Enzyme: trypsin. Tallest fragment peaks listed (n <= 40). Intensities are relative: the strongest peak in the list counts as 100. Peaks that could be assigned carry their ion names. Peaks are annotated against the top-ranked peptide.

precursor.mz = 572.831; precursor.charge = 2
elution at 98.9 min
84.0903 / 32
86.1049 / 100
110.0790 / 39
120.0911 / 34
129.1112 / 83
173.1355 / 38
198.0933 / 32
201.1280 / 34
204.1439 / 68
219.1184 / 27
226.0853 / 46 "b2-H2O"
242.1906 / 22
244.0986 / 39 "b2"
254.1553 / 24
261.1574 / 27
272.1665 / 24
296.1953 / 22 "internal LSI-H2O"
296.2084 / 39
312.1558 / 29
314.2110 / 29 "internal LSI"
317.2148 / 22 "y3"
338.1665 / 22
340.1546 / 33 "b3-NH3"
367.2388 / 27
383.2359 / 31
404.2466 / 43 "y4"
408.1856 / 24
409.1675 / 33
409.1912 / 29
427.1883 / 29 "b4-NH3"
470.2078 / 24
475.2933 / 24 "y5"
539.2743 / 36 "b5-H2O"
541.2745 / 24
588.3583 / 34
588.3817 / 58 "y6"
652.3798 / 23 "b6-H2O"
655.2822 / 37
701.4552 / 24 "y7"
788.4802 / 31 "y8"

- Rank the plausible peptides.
  1) QDLSIIASLGK - 0.99

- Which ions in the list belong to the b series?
  b2.

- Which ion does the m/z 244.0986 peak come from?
  Peak m/z 244.0986 -> b2: the first 2 residues (QD), charge 1+.

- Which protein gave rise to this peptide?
  Vacuolating cytotoxin domain-containing protein (HG562_03850, A0AAE7P9E8, Helicobacter pylori), residues 1935 to 1945; it is shared, with other genes numbering 1.

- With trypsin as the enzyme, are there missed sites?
  No site was missed.